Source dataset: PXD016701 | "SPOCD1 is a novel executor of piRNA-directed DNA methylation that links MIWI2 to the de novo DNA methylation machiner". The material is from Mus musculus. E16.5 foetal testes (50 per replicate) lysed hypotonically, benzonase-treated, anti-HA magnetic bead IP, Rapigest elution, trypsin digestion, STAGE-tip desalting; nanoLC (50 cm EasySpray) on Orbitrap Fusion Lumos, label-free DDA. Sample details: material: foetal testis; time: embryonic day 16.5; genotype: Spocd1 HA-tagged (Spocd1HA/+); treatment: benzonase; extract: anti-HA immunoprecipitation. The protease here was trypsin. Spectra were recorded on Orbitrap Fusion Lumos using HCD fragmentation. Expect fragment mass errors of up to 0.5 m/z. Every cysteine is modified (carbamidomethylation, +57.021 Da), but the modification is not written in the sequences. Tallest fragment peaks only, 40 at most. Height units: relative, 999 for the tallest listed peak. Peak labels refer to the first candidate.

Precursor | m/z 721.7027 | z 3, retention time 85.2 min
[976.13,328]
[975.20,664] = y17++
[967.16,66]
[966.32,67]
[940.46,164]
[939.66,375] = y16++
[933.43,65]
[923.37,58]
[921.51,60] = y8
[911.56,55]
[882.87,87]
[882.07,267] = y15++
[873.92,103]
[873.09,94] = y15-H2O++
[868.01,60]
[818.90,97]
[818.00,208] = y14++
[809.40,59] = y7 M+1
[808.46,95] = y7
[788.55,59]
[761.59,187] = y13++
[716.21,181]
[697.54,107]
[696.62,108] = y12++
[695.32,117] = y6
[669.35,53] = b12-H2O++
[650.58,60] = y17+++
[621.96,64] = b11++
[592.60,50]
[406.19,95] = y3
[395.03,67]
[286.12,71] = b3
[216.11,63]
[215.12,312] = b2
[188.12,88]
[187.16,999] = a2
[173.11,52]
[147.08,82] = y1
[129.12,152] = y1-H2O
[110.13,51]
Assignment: TLADQLEGREELLSSDMKK
Match probability: 99%
Formula: C90H155N25O34S
Monoisotopic mass: 2162.0889 Da
Precursor error: -1.2 ppm
Cleavages seen: 11 of 18
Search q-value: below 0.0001
Protein match: Ribosomal oxygenase 2 (Riox2, Q8CD15)
Residues: 314-332
Organism: Mus musculus
Observed mass: 2162.086 Da
Order not fixed by the main ion series: T1-L2, G8-E11, S14-D16, M17-K18